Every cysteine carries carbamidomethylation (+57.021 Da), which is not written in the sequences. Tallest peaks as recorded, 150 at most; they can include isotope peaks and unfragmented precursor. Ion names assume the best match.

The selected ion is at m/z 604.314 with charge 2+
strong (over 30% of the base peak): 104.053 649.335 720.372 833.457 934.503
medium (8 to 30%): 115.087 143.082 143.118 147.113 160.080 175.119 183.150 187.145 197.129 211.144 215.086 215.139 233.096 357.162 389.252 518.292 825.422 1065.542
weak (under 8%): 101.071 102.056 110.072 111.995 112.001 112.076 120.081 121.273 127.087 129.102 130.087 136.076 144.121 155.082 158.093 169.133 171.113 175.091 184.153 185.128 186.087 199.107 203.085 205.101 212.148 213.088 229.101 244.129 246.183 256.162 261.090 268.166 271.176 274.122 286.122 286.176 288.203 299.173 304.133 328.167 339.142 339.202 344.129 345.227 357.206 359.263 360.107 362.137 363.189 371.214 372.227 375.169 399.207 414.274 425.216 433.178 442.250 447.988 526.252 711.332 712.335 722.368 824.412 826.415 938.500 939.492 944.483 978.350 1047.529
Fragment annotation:
175.12 → y1 +R
288.20 → y2 +L
389.25 → y3 +T
518.29 → y4 +E
649.34 → y5 +M
720.37 → y6 +A
833.46 → y7 +L
934.50 → y8 +T
1065.54 → y9 +M
143.08 → b2 +AA
274.12 → b3 +M
375.17 → b4 +T
158.09 → y1-NH3
271.18 → y2-NH3
372.23 → y3-NH3
1047.53 → y9-H2O
357.16 → b4-H2O
115.09 → a2
175.09 → internal AM-CO
185.13 → internal LA
187.15 → internal TL-CO
197.13 → internal TL-H2O
203.09 → internal AM
205.10 → internal MT-CO
215.09 → internal MT-H2O
215.14 → internal TL
233.10 → internal MT
261.09 → internal ME
286.12 → internal AMT-H2O
286.18 → internal TLA
304.13 → internal AMT
344.13 → internal MET-H2O
362.14 → internal MET
433.18 → internal AMET
102.06 → Imm-E
104.05 → Imm-M
Proposed peptides:
1. AAMTLAMETLR - very high, 99%
Modified residues: none
Formula: C50H90N14O16S2
Theoretical neutral mass: 1206.6101 Da
Source protein: Protein translocase subunit SecD (secD, S5ZWP1)
Measured neutral mass: 1206.613 Da
Probably co-isolated: GIPLLGQYSEK (2+, m/z 602.84): y1 147.11, b2 171.11, b3 268.17, y3 363.19, y4 526.25, y6 711.33, y7 824.41

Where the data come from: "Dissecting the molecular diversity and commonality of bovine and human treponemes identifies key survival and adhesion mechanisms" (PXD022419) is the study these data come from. Recorded for this sample: organism: Treponema pedis; material: cell pellet. Enzyme used for proteolysis: trypsin. The data come from Q Exactive.